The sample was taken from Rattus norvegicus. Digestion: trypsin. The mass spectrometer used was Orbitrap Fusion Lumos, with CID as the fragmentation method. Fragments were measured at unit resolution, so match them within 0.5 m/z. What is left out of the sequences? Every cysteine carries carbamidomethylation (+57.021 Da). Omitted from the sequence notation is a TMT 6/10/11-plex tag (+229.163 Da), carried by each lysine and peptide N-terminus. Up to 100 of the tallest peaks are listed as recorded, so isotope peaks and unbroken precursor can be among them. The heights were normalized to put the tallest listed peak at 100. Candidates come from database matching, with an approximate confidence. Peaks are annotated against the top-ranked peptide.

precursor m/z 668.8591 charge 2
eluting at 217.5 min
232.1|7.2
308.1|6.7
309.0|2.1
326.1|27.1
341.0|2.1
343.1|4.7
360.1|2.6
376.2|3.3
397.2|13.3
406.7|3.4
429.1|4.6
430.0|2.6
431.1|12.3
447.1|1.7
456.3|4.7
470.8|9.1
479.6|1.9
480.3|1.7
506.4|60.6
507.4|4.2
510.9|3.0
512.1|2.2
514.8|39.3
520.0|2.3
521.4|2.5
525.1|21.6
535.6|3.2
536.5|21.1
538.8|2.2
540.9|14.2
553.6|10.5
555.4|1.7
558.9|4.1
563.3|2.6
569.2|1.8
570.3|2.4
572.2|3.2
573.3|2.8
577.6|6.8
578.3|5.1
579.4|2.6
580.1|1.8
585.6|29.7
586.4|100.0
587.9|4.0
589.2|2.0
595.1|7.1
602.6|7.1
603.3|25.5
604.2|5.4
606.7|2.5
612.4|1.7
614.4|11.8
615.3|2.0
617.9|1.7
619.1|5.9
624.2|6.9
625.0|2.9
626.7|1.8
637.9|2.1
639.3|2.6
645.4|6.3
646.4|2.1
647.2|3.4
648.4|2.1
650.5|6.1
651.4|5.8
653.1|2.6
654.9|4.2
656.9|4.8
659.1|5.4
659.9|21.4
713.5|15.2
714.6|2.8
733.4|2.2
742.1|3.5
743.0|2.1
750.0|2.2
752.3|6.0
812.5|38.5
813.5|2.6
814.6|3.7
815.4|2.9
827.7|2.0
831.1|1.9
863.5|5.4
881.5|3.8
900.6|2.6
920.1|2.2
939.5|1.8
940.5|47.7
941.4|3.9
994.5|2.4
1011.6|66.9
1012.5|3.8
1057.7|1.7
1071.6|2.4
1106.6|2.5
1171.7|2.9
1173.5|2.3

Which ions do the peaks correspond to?
308.1 is y2-H2O, 326.1 is y2, 397.2 is y3, 456.3 is b2, 525.1 is y4, 624.2 is y5, 659.9 is prec-H2O 2+, 713.5 is b4, 714.6 is b4 M+1, 752.3 is y6, 812.5 is b5, 813.5 is b5 M+1, 881.5 is y7, 940.5 is b6, 941.4 is b6 M+1, 994.5 is y8, 1011.6 is b7, 1012.5 is b7 M+1, 1171.7 is b8

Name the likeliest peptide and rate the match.
LLEQVQACF, 99%

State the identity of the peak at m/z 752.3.
m/z 752.3 = y6; the last 6 residues (QVQACF), charge 1+.

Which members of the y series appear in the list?
y2, y3, y4, y5, y6, y7 and y8.

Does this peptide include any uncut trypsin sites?
No.